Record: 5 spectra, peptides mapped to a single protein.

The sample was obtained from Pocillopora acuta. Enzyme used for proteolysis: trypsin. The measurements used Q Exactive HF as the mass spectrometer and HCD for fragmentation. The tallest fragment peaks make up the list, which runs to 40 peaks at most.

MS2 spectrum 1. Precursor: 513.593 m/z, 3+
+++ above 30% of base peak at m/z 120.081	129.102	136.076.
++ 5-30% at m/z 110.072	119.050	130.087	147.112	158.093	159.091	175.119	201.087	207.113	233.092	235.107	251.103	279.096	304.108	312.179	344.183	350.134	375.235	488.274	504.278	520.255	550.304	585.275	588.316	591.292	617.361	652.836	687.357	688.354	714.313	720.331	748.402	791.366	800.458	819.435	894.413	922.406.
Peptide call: RYAEAEAMIESLR
Estimated probability: 0.99
Ion assignments:
y_1 175.119
y_3 375.235
y_4 504.278
y_5 617.361
y_6 748.402
y_7 819.435
b_4 520.255
b_5 591.292
b_6 720.331
b_7 791.366
b_8 922.406
y_1-NH3 158.093
a_8 894.413
int AE 201.087
int YA-CO 207.113
int YA 235.107
immonium Y 136.076

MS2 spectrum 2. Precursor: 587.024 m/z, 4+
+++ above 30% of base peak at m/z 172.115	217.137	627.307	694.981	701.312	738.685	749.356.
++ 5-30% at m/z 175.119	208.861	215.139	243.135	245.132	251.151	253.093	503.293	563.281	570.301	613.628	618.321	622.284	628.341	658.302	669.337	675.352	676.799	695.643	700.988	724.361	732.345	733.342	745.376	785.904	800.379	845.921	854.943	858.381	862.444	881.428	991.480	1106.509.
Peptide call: MLEDEKNEIHDELMDNNKK
Estimated probability: 0.99
Ion assignments:
y_4 503.293
y_5 618.321
y_6 749.356
y_7 862.444
y_8 991.480
y_9 1106.509
y_10^2 622.284
y_13^2 800.379
y_17^3 700.988
y_18^3 738.685
b_2 245.132
y_6-NH3 732.345
a_2 217.137
int LE-CO 215.139
int LE 243.135
int IH 251.151
int HD 253.093

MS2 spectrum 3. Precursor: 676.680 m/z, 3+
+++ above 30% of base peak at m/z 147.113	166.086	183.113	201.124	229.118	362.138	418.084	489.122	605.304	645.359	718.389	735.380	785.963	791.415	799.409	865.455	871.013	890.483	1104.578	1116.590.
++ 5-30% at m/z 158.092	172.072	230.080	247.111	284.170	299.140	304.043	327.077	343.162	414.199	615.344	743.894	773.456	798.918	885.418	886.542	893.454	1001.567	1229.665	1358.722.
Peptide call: LDNAQQEIDDLKAENALK
Estimated probability: 0.99
Ion assignments:
y_1 147.113
y_6 645.359
y_7 773.456
y_8 886.542
y_9 1001.567
y_10 1116.590
y_11 1229.665
y_11^2 615.344
y_12 1358.722
y_13^2 743.894
b_2 229.118
b_3 343.162
b_4 414.199
y_13-NH3^2 735.380
y_14-H2O^2 798.918
y_14-NH3^2 799.409
a_2 201.124

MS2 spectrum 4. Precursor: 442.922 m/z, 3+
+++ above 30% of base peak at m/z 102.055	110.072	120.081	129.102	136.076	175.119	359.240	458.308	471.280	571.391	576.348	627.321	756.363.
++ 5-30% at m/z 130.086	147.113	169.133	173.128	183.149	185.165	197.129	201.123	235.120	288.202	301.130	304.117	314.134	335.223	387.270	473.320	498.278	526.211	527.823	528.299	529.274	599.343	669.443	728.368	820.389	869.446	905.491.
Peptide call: NRLNEELVAIR
Estimated probability: 0.99
Ion assignments:
y_1 175.119
y_2 288.202
y_3 359.240
y_4 458.308
y_5 571.391
b_4 498.278
b_5 627.321
b_6 756.363
b_7 869.446
a_6 728.368
immonium E 102.055

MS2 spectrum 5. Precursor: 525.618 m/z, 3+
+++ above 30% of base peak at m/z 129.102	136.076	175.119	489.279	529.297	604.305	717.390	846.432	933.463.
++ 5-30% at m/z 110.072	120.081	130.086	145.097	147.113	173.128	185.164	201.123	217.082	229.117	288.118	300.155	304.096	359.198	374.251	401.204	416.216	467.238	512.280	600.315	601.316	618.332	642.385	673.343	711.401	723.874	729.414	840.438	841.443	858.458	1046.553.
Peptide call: KTADLLSELDDAKR
Estimated probability: 0.99
Ion assignments:
y_1 175.119
y_3 374.251
y_4 489.279
y_5 604.305
y_6 717.390
y_6^2 359.198
y_7 846.432
y_8 933.463
y_8^2 467.238
y_9 1046.553
y_13^2 723.874
b_4 416.216
b_5 529.297
b_6 642.385
b_7 729.414
b_8 858.458
b_7-H2O 711.401
int LS-CO 173.128
int LS 201.123
int SE 217.082
int DL 229.117
int TAD 288.118
int ADL 300.155
int TADL 401.204

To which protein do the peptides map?
Uncharacterized protein (pdam_00001018, A0A3M6T619, Pocillopora damicornis).